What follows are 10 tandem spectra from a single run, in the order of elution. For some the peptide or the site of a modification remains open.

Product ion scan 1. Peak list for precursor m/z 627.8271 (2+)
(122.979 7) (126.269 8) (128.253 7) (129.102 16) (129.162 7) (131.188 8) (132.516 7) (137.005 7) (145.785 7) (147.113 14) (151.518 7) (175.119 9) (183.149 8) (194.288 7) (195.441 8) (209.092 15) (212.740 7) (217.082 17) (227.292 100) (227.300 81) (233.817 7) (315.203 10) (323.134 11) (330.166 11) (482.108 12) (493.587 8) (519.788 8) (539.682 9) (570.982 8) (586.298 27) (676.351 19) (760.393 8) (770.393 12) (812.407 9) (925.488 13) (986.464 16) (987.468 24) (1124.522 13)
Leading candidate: SEILAHW(ox)SPAK
Assignment confidence: 0.35
Other candidates: none of these (prob. 0.65)
Fragment annotation: y1-H2O at 129.10, y1 at 147.11, b2 at 217.08, y3 at 315.20, b3 at 330.17, y9 2+ at 519.79, y5-H2O at 586.30, y7 at 812.41, y8 at 925.49

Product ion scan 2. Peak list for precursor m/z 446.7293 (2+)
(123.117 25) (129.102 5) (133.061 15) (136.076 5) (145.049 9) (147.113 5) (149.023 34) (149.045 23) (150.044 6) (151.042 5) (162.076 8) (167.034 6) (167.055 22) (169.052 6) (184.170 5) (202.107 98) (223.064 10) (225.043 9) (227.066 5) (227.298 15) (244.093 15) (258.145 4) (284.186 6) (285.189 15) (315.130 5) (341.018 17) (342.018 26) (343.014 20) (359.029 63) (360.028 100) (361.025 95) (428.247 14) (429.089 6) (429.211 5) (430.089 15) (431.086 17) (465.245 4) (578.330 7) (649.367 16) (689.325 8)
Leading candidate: DQALW(kyn)QK
Assignment confidence: 0.40
Other candidates: none of these (prob. 0.60)
Fragment annotation: y1-H2O at 129.10, y1 at 147.11, b2-NH3 at 227.07, b2 at 244.09, y2-NH3 at 258.15, b3 at 315.13, y3 at 465.25, y4 at 578.33, y5 at 649.37

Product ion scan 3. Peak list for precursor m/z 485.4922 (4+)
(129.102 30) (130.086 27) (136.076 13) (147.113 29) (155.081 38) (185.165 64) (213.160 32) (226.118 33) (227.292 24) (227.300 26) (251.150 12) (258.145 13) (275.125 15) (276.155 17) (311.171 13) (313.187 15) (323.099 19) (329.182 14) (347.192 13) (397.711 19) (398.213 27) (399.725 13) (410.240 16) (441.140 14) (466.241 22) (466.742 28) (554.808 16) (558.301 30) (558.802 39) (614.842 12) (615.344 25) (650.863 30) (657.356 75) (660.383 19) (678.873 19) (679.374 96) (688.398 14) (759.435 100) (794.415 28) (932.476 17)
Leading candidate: no peptide assigned

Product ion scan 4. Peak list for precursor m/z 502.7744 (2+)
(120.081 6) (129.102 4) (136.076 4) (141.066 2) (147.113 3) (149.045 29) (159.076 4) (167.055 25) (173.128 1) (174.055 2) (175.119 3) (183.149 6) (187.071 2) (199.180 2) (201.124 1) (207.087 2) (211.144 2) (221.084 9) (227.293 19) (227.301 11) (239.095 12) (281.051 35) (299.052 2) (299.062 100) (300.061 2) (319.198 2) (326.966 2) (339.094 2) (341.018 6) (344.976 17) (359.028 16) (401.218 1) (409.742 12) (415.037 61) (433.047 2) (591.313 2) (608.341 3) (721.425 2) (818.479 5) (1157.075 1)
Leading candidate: GEPIW(kyn)VTAK
Assignment confidence: 0.40
Other candidates: none of these (prob. 0.60)
Fragment annotation: y1-H2O at 129.10, y1 at 147.11, a2 at 159.08, b2 at 187.07, y2-NH3 at 201.12, y3 at 319.20, y7 2+ at 409.74, y5-NH3 at 591.31, y5 at 608.34, y6 at 721.43, y7 at 818.48

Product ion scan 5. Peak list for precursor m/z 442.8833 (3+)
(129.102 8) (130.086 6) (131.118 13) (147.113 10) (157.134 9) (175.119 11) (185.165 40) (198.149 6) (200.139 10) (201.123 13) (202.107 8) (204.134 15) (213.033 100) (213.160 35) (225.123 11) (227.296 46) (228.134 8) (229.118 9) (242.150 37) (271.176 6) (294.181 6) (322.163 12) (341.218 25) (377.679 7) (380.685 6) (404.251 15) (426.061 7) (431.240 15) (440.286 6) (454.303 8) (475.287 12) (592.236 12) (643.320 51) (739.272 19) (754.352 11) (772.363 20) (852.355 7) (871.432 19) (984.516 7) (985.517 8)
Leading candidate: ED(-h2o)LHDM(ox)LASLGK
Assignment confidence: 0.15
Other candidates: EDLHD(-h2o)M(ox)LASLGK (prob. 0.15); E(-h2o)DLHDM(ox)LASLGK (prob. 0.10); none of these (prob. 0.60)
Positional isomers that this scan does not fully resolve.
Fragment annotation (top candidate): y1-H2O at 129.10, y1-NH3 at 130.09, y1 at 147.11, y2 at 204.13, y4 at 404.25, y5 at 475.29, b5 at 592.24, b6 at 739.27, b7 at 852.36

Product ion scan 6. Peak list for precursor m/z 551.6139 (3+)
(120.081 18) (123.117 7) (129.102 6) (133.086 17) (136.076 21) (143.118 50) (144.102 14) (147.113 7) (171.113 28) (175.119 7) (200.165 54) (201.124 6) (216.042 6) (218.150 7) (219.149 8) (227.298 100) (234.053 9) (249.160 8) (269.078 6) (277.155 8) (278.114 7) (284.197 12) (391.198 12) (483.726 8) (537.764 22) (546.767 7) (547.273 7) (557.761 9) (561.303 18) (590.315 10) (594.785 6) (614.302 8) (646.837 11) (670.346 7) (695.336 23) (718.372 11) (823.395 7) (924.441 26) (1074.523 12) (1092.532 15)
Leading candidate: AVIYNPATQADW(kyn)TAK
Assignment confidence: 0.85
Other candidates: none of these (prob. 0.15)
Calculated mass: 1651.8206 Da
Backbone bonds with an ion: 8 of 14
Taxon: Homo sapiens
Fragment annotation: y1-H2O at 129.10, Y immonium at 136.08, a2 at 143.12, y1 at 147.11, b2 at 171.11, y2-NH3 at 201.12, y2 at 218.15, int IY-CO at 249.16, int IY at 277.16, int YN at 278.11, b3 at 284.20, int IYN at 391.20, y10-H2O 2+ at 537.76, y10 2+ at 546.77, y10 2+ isotope at 547.27, b5 at 561.30, y11-H2O 2+ at 594.79, y6 at 695.34, y7 at 823.40, y8 at 924.44, y10-H2O at 1074.52, y10 at 1092.53

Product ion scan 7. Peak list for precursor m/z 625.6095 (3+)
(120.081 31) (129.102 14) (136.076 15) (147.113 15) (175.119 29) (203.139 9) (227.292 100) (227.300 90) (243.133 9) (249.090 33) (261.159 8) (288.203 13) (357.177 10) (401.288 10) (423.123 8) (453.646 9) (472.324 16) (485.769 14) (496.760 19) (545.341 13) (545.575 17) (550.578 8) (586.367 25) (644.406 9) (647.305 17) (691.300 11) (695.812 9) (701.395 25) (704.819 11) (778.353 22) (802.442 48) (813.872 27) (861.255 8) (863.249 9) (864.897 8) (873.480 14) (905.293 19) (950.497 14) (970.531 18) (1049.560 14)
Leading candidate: M(ox)TAFDADDPATDNALLR plus a sodium ion in place of a proton (+21.982 Da), site not determined
Assignment confidence: 0.90
Other candidates: n/a
Taxon: Homo sapiens
Fragment annotation: F immonium at 120.08, y1 at 175.12, b2 at 249.09, y2 at 288.20, y3 at 401.29, y4 at 472.32, y9 2+ at 485.77, y5 at 586.37, y12 2+ at 647.31, y13-H2O 2+ at 695.81, y6 at 701.40, y13 2+ at 704.82, y14 2+ at 778.35, y7 at 802.44, y15 2+ at 813.87, y8 at 873.48, b8 at 905.29, y9 at 970.53

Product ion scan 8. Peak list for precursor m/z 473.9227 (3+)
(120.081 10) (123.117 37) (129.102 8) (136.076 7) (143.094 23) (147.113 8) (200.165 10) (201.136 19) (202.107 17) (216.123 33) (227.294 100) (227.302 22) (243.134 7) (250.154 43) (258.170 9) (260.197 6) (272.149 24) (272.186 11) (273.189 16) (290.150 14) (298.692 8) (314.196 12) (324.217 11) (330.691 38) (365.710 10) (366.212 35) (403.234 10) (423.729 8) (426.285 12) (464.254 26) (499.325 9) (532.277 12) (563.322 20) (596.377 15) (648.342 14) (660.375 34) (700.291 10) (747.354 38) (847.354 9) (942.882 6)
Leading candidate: VW(kyn)LEVEPVGM(ox)LK
Assignment confidence: 0.90
Other candidates: n/a
Calculated mass: 1418.7479 Da
Backbone bonds with an ion: 8 of 11
Taxon: Homo sapiens
Fragment annotation: y1-H2O at 129.10, y1 at 147.11, y2 at 260.20, b2 at 290.15, y6-CH4SO 2+ at 298.69, y6 2+ at 330.69, b3 at 403.23, y4 at 464.25, y5-CH4SO at 499.33, b4 at 532.28, y5 at 563.32, y6-CH4SO at 596.38, y6 at 660.38

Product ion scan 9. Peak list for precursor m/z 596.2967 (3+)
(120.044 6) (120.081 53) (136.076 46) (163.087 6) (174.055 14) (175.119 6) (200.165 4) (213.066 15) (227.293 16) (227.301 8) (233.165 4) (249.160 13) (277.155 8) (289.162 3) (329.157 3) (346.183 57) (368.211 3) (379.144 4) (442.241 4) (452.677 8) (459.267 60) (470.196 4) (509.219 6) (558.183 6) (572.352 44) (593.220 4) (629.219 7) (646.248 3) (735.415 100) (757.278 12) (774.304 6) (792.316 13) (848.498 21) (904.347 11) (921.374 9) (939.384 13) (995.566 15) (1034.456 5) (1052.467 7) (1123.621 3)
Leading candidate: W(kyn)GTDEAQFIYILGNR
Assignment confidence: 0.90
Other candidates: n/a
Calculated mass: 1785.8686 Da
Backbone bonds with an ion: 10 of 14
Taxon: Homo sapiens
Fragment annotation: F immonium at 120.08, Y immonium at 136.08, a1 at 163.09, y1 at 175.12, int IY-CO at 249.16, int IY at 277.16, y2 at 289.16, y3-NH3 at 329.16, y3 at 346.18, y6 2+ at 368.21, y4-NH3 at 442.24, y4 at 459.27, y5 at 572.35, b5 at 593.22, b6-H2O at 646.25, y6 at 735.42, b7-H2O at 774.30, b7 at 792.32, y7 at 848.50, b8-H2O at 921.37, b8 at 939.38, y8 at 995.57, b9-H2O at 1034.46, b9 at 1052.47, y9 at 1123.62

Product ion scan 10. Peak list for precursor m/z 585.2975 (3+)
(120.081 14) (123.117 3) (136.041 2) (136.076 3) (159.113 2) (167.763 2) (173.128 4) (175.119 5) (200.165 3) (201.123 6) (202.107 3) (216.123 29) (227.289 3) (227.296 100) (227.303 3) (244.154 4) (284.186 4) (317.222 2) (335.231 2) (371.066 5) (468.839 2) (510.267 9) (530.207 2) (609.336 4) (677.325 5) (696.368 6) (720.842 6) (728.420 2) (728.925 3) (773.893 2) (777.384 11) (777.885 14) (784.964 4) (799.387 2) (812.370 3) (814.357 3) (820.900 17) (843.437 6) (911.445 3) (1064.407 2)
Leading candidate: ISLSPEYVFSVSTFR, carrying a sodium ion in place of a proton (+21.982 Da) at an undetermined site
Assignment confidence: 0.90
Other candidates: n/a
Taxon: Homo sapiens
Fragment annotation: F immonium at 120.08, Y immonium at 136.08, a2 at 173.13, y1 at 175.12, b2 at 201.12, y4 at 510.27, y5 at 609.34, y11 2+ at 677.33, y6 at 696.37, y12 2+ at 720.84, y13 2+ at 777.38, y13 2+ isotope at 777.89, y14 2+ at 820.90, y7 at 843.44, b8 at 911.45

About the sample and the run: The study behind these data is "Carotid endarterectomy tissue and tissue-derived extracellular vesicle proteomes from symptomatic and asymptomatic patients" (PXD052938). Derived from Homo sapiens. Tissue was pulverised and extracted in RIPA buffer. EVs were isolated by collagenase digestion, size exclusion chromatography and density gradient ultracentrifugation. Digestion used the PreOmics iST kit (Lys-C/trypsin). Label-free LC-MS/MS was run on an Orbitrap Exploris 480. Digest: trypsin. Run on Orbitrap Exploris 480, fragmented with HCD.